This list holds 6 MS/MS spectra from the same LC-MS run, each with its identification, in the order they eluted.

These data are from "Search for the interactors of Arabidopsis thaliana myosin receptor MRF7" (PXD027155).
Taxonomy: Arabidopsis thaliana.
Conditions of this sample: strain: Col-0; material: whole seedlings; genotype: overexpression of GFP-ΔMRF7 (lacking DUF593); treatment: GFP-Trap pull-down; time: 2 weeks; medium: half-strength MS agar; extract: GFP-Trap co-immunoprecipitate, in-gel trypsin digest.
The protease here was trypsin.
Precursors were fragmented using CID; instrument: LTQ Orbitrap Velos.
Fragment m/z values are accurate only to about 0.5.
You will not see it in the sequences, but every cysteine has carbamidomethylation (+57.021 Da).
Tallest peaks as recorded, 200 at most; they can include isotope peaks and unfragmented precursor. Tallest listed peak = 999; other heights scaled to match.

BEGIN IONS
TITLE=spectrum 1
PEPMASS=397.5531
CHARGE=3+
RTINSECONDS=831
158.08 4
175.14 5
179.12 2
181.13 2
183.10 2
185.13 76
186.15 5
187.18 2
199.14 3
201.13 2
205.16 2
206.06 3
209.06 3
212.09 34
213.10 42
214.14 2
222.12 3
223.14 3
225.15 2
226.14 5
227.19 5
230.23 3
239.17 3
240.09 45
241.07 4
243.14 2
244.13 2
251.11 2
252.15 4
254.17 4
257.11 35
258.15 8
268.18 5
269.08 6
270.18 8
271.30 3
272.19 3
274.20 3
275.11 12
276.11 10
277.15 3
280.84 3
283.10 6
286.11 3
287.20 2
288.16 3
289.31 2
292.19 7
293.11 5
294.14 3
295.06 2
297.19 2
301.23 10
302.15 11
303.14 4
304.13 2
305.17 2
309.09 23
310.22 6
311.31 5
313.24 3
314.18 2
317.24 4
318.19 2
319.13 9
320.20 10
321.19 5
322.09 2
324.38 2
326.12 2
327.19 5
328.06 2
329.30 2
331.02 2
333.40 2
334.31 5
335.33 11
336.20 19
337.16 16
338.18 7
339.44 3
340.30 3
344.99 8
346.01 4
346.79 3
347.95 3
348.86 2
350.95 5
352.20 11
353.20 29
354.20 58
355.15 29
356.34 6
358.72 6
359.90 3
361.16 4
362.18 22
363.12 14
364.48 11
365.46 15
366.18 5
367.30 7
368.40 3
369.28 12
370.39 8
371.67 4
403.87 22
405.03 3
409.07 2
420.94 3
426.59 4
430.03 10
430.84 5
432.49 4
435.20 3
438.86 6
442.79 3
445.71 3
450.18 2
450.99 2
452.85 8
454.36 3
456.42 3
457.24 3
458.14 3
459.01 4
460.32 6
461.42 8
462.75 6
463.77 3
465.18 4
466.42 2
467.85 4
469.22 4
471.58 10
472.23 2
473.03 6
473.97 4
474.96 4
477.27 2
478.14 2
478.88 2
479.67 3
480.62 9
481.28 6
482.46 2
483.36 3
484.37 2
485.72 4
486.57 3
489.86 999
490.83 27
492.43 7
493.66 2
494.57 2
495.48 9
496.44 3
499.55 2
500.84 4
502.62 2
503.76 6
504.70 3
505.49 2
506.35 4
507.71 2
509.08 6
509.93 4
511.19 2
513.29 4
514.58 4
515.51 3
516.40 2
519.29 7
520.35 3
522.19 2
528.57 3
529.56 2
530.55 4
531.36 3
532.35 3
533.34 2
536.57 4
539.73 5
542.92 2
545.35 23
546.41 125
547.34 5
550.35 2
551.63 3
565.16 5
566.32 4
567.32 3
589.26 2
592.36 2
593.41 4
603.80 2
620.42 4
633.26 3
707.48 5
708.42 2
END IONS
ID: VIGDVSTESKR
Confidence in the match: fairly high, 90%
PTMs: none
Precursor error: +6.0 ppm
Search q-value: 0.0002
Assignments:
m/z 185.13: a2
m/z 213.10: b2
m/z 354.20: y6 2+
m/z 403.87: y7 2+
m/z 489.86: y9 2+
m/z 546.41: y10 2+

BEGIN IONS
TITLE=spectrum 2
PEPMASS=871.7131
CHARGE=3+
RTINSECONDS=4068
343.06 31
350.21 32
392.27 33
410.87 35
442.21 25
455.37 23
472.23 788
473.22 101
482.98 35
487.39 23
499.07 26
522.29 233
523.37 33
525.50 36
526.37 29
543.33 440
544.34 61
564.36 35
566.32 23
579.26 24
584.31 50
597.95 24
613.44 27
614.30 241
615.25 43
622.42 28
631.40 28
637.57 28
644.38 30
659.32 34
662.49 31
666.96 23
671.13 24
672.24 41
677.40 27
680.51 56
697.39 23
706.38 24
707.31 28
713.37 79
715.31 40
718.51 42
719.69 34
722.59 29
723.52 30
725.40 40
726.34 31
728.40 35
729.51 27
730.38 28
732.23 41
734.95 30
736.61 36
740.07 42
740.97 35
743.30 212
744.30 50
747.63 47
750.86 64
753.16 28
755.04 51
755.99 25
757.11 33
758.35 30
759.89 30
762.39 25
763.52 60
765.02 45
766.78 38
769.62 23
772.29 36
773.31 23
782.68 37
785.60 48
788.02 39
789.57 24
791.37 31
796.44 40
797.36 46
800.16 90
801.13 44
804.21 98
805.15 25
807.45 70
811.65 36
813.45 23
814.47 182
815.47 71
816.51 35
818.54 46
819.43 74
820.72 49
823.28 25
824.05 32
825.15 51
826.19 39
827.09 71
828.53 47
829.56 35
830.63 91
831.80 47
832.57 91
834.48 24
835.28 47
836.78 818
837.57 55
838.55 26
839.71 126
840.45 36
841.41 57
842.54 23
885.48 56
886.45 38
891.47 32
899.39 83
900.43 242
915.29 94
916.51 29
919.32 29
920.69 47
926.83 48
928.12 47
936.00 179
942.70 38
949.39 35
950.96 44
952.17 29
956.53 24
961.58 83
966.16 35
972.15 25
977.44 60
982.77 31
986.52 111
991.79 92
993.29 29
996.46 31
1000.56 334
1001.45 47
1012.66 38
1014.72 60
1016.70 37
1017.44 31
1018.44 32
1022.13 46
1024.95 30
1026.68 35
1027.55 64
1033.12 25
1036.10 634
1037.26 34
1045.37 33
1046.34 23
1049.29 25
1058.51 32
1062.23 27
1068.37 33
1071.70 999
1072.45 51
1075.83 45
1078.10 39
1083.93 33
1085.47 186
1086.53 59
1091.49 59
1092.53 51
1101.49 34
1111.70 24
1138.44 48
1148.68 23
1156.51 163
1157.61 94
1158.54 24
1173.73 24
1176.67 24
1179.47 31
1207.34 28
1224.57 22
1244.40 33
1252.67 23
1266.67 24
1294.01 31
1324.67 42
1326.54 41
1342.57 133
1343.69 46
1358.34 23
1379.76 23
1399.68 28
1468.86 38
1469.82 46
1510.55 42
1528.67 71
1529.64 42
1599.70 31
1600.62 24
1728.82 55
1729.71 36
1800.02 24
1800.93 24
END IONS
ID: VPEEEEGEGEAGEGEAEAAEAAPAER
Confidence in the match: high, 99%
PTMs: none
Precursor error: +6.8 ppm
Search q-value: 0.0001
Protein: Proteasome subunit alpha type-1-A (PAF1, P34066)
Location: 238-263
Assignments:
m/z 472.23: y4
m/z 473.22: y4 isotope
m/z 543.33: y5
m/z 544.34: y5 isotope
m/z 584.31: b5
m/z 614.30: y6
m/z 615.25: y6 isotope
m/z 713.37: b6
m/z 743.30: y7
m/z 744.30: y7 isotope
m/z 800.16: b16 2+
m/z 814.47: y8
m/z 815.47: y8 isotope
m/z 885.48: y9
m/z 886.45: y9 isotope
m/z 899.39: b8
m/z 900.43: b18 2+
m/z 936.00: b19 2+
m/z 1000.56: b20 2+
m/z 1036.10: b21 2+
m/z 1071.70: b22 2+
m/z 1085.47: b10 or y11
m/z 1156.51: b11
m/z 1157.61: b11 isotope
m/z 1342.57: b13
m/z 1343.69: b13 isotope
m/z 1399.68: b14
m/z 1599.70: b16
m/z 1600.62: b16 isotope

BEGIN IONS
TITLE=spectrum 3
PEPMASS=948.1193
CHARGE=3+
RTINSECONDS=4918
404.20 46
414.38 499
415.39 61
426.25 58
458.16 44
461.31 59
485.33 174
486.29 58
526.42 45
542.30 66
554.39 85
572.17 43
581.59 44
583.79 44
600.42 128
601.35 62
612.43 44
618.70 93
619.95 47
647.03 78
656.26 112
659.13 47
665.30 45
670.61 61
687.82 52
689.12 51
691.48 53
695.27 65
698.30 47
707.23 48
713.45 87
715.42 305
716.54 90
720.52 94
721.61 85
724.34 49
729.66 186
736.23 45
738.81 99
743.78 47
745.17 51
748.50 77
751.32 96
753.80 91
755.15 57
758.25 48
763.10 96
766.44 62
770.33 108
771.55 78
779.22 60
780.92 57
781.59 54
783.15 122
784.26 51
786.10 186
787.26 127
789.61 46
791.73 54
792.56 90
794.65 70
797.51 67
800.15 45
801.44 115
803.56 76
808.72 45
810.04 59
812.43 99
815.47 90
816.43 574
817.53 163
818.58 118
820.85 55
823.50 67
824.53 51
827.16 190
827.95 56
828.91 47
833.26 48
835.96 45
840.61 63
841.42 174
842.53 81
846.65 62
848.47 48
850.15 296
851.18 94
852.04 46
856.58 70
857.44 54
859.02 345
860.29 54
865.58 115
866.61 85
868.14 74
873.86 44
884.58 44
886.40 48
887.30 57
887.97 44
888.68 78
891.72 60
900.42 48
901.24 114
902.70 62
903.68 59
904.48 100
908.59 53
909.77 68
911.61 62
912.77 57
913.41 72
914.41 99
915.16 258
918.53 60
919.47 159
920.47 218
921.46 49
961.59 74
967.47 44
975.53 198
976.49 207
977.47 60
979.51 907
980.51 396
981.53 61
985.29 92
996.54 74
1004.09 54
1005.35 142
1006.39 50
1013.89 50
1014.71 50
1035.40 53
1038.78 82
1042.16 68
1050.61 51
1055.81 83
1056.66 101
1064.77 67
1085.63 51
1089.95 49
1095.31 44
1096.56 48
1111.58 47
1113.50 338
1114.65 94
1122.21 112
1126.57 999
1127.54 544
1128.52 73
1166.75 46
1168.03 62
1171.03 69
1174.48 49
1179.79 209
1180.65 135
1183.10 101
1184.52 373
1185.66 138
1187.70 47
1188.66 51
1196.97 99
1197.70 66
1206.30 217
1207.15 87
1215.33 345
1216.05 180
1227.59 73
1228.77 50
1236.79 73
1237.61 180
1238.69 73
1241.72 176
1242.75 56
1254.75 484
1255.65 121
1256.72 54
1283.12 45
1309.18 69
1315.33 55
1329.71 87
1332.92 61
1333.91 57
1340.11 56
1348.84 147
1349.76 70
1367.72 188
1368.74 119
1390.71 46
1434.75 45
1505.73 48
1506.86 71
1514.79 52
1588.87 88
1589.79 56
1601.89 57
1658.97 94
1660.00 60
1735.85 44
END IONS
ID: KPTSGAGGGGASGGAAGSM(+15.99)LQFYTDDAPGLK
Confidence in the match: high, 99%
PTMs: oxidation on M19
Precursor error: +4.3 ppm
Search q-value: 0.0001
Protein: Protein transport protein Sec61 subunit beta (At2g45070, P38389)
Location: 22-52
Assignments:
m/z 414.38: y4
m/z 415.39: y4 isotope
m/z 485.33: y5
m/z 486.29: y5 isotope
m/z 542.30: b6
m/z 600.42: y6
m/z 601.35: y6 isotope
m/z 713.45: b9
m/z 715.42: y7
m/z 716.54: y7 isotope
m/z 770.33: b10
m/z 786.10: b20-H2O 2+
m/z 801.44: y14 2+
m/z 816.43: y8
m/z 817.53: y8 isotope
m/z 841.42: b11
m/z 842.53: b11 isotope
m/z 850.15: b21-H2O 2+
m/z 859.02: b21 2+
m/z 865.58: y16 2+
m/z 901.24: y17 2+
m/z 920.47: y18-H2O 2+
m/z 967.47: b13-H2O
m/z 979.51: y9
m/z 980.51: y9 isotope
m/z 1122.21: b25 2+
m/z 1126.57: y10
m/z 1127.54: y10 isotope
m/z 1179.79: b26 2+
m/z 1184.52: b16
m/z 1185.66: b16 isotope
m/z 1206.30: b27-H2O 2+ or y27-H2O 2+
m/z 1215.33: y27 2+ or b27 2+
m/z 1237.61: y11-NH3
m/z 1238.69: y11-NH3 isotope
m/z 1241.72: b17
m/z 1242.75: b17 isotope
m/z 1254.75: y11 or b28-H2O 2+
m/z 1348.84: b30 2+ or y30-H2O 2+
m/z 1367.72: y12
m/z 1368.74: y12 isotope
m/z 1514.79: y13
m/z 1588.87: b20
m/z 1589.79: b20 isotope

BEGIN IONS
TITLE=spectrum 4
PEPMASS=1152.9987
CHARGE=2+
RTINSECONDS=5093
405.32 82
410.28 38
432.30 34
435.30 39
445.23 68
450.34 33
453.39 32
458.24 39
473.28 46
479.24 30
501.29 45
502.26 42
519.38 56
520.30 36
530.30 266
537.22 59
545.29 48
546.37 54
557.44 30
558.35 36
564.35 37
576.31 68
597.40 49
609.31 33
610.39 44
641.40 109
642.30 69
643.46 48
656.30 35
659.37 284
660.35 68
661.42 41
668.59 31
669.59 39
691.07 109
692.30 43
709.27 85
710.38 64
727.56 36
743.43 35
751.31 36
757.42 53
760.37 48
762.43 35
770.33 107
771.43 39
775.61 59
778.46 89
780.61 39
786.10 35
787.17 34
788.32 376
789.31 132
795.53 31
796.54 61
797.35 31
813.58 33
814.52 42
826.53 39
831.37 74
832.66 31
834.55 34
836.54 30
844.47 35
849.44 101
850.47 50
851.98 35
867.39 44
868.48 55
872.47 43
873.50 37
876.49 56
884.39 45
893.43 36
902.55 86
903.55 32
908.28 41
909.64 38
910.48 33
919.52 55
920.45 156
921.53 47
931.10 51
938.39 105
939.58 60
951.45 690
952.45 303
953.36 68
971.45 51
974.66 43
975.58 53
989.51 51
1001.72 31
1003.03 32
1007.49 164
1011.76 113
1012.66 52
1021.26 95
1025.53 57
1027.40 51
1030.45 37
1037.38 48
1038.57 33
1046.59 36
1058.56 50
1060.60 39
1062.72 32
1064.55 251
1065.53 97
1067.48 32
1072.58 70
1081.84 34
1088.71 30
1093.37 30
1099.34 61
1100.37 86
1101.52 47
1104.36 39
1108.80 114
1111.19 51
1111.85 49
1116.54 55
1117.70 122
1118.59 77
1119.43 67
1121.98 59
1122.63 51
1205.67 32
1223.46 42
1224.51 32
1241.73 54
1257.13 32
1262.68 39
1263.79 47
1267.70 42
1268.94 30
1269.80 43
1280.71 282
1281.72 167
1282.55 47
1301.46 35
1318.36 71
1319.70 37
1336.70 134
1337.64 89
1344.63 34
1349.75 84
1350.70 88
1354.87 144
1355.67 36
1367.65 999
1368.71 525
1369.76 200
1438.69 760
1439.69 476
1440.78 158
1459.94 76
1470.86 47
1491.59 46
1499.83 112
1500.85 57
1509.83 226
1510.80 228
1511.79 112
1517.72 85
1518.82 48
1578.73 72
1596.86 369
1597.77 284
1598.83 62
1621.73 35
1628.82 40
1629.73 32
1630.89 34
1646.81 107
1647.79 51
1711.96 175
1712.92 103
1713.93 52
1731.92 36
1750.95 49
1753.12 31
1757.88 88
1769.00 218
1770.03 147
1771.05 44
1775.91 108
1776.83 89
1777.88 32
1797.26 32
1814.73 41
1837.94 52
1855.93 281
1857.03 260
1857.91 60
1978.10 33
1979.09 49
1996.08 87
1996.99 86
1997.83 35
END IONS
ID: YTGGASGDSAASESLYEEGYKY
Confidence in the match: high, 99%
PTMs: none
Precursor error: +5.3 ppm
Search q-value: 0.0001
Protein: Fructose-bisphosphate aldolase 5, cytosolic (FBA5, O65581)
Location: 337-358
Assignments:
m/z 432.30: b5-H2O
m/z 450.34: b5
m/z 473.28: y3
m/z 519.38: b6-H2O
m/z 530.30: y4
m/z 537.22: b6
m/z 576.31: b7-H2O
m/z 641.40: y5-H2O
m/z 659.37: y5
m/z 660.35: y5 isotope
m/z 709.27: b8
m/z 770.33: y6-H2O
m/z 778.46: b9-H2O
m/z 788.32: y6
m/z 789.31: y6 isotope
m/z 849.44: b10-H2O
m/z 850.47: b10-H2O isotope
m/z 867.39: b10
m/z 920.45: b11-H2O
m/z 921.53: b11-H2O isotope
m/z 938.39: b11
m/z 939.58: b11 isotope
m/z 951.45: y7
m/z 952.45: y7 isotope
m/z 1007.49: b12-H2O
m/z 1021.26: y20 2+
m/z 1025.53: b12
m/z 1046.59: y8-H2O
m/z 1064.55: y8
m/z 1065.53: y8 isotope
m/z 1223.46: b14-H2O
m/z 1224.51: b14-H2O isotope
m/z 1280.71: y10
m/z 1281.72: y10 isotope
m/z 1336.70: b15-H2O
m/z 1337.64: b15-H2O isotope
m/z 1349.75: y11-H2O
m/z 1350.70: y11-NH3
m/z 1354.87: b15
m/z 1367.65: y11
m/z 1368.71: y11 isotope
m/z 1438.69: y12
m/z 1439.69: y12 isotope
m/z 1499.83: b16-H2O
m/z 1500.85: b16-H2O isotope
m/z 1509.83: y13
m/z 1510.80: y13 isotope
m/z 1517.72: b16
m/z 1518.82: b16 isotope
m/z 1578.73: y14-H2O
m/z 1596.86: y14
m/z 1597.77: y14 isotope
m/z 1628.82: b17-H2O
m/z 1629.73: b17-H2O isotope
m/z 1646.81: b17
m/z 1647.79: b17 isotope
m/z 1711.96: y15
m/z 1712.92: y15 isotope
m/z 1757.88: b18-H2O
m/z 1769.00: y16
m/z 1770.03: y16 isotope
m/z 1775.91: b18
m/z 1776.83: b18 isotope
m/z 1814.73: b19-H2O
m/z 1837.94: y17-H2O
m/z 1855.93: y17
m/z 1857.03: y17 isotope
m/z 1996.08: b20
m/z 1996.99: b20 isotope

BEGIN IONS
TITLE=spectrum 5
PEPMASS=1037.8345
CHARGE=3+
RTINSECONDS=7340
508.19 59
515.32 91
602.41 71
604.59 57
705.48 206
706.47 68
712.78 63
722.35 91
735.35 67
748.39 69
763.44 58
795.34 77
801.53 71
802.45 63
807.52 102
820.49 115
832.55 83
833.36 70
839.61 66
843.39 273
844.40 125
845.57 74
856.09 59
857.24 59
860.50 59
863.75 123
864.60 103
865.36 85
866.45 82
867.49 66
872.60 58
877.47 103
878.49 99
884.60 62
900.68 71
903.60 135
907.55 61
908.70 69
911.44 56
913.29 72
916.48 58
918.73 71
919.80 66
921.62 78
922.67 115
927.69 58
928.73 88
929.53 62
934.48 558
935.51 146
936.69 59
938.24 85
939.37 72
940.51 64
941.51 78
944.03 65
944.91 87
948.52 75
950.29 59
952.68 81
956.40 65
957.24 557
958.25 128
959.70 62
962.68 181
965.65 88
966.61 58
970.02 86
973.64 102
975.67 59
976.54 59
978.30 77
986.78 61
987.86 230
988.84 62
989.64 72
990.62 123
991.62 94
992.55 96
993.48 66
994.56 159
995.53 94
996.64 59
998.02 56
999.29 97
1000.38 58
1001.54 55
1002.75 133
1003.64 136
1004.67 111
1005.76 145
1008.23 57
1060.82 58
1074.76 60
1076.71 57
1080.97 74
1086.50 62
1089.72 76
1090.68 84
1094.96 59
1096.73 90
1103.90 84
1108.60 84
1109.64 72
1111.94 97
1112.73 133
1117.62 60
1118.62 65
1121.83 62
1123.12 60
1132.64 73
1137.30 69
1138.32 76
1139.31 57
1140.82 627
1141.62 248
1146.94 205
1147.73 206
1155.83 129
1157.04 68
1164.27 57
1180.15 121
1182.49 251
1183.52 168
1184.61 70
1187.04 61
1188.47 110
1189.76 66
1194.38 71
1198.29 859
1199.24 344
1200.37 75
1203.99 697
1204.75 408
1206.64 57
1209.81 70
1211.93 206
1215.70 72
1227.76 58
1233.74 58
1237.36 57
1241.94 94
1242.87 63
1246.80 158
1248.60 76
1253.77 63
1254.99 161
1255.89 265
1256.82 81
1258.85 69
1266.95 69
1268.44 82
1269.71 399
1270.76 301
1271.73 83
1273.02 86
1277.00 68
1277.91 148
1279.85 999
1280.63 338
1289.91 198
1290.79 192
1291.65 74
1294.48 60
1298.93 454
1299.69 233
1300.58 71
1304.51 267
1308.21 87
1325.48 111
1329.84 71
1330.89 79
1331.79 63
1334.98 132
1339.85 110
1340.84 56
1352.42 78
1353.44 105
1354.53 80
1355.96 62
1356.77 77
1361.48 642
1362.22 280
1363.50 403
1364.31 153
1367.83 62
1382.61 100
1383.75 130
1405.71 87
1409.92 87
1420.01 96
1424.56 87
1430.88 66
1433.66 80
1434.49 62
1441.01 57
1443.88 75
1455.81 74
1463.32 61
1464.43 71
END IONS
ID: GSEIGDFLTMHPAVNCISFTGGDTGISISK
Confidence in the match: high, 99%
PTMs: only the fixed ones
Precursor error: +4.1 ppm
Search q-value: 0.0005
Assignments:
m/z 705.48: y7
m/z 820.49: y8
m/z 877.47: y9
m/z 934.48: y10
m/z 935.51: y10 isotope
m/z 962.68: y19 2+
m/z 965.65: b18 2+
m/z 1096.73: y21 2+
m/z 1146.94: b22 2+ or y22 2+
m/z 1182.49: y12
m/z 1183.52: y12 isotope
m/z 1188.47: b11
m/z 1203.99: b23 2+ or y23 2+
m/z 1269.71: y13
m/z 1270.76: y13 isotope
m/z 1334.98: y25 2+
m/z 1339.85: b26 2+
m/z 1363.50: y26 2+
m/z 1382.61: y14
m/z 1420.01: y27 2+
m/z 1455.81: b14

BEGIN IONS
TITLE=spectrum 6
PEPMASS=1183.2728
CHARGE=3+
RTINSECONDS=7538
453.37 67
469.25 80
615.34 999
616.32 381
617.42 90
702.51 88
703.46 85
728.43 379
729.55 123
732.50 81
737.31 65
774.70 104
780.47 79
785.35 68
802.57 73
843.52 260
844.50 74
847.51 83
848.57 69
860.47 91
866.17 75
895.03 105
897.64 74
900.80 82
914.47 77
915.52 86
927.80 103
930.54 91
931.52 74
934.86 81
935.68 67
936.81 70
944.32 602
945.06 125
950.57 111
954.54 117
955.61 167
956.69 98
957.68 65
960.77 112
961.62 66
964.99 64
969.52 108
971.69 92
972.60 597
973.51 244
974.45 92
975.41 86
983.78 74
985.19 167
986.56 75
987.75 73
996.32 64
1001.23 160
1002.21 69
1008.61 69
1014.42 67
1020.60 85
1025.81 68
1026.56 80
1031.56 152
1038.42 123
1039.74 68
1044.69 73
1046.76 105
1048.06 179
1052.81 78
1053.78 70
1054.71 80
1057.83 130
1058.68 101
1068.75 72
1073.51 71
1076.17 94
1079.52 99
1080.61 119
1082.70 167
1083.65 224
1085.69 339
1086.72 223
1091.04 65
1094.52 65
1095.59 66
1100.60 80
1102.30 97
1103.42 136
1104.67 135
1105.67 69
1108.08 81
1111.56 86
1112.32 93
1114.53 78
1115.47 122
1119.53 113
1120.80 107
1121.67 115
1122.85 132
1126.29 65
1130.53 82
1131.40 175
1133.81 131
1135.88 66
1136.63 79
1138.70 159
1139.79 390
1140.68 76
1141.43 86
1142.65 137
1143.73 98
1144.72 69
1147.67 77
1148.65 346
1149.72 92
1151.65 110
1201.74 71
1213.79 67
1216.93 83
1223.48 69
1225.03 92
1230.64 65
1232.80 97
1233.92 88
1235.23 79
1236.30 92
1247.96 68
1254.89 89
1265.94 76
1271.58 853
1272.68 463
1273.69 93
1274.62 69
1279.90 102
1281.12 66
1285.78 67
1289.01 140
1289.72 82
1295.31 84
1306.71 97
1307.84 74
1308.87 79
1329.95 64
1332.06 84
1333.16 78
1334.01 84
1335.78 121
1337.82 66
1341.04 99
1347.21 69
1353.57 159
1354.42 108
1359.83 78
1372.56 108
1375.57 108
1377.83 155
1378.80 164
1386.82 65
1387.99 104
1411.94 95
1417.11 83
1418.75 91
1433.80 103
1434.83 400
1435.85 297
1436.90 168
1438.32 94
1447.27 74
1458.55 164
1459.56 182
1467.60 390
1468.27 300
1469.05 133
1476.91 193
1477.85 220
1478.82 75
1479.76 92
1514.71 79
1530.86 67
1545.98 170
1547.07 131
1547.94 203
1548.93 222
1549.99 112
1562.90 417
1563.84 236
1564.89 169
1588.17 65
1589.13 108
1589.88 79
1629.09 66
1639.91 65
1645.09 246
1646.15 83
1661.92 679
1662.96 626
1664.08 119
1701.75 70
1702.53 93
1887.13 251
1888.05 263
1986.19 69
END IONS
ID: FKELVDDLAM(+15.99)QAVANPQVQYVSIEDIPEEIK
Confidence in the match: high, 99%
PTMs: oxidation on M10
Precursor error: +4.6 ppm
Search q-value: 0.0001
Assignments:
m/z 615.34: y5
m/z 616.32: y5 isotope
m/z 728.43: y6
m/z 729.55: y6 isotope
m/z 732.50: b6
m/z 774.70: b14 2+
m/z 843.52: y7
m/z 844.50: y7 isotope
m/z 847.51: b7
m/z 944.32: y16 2+ or b17 2+
m/z 954.54: y8-H2O
m/z 972.60: y8
m/z 973.51: y8 isotope
m/z 1001.23: y17 2+
m/z 1031.56: b9
m/z 1057.83: b19 2+
m/z 1085.69: y9
m/z 1086.72: y9 isotope
m/z 1121.67: y20 2+
m/z 1271.58: y11
m/z 1272.68: y11 isotope
m/z 1279.90: b23-H2O 2+
m/z 1289.01: b23 2+
m/z 1289.72: b11-NH3
m/z 1306.71: b11
m/z 1307.84: b11 isotope
m/z 1359.83: b12-H2O
m/z 1377.83: b12
m/z 1378.80: b12 isotope
m/z 1434.83: y12
m/z 1435.85: y12 isotope
m/z 1467.60: b26 2+
m/z 1476.91: b13
m/z 1477.85: b13 isotope
m/z 1530.86: b14-NH3
m/z 1547.94: b14
m/z 1548.93: b14 isotope
m/z 1562.90: y13
m/z 1563.84: y13 isotope
m/z 1645.09: b29 2+
m/z 1661.92: y14 or b15
m/z 1887.13: y16 or b17
m/z 1986.19: b18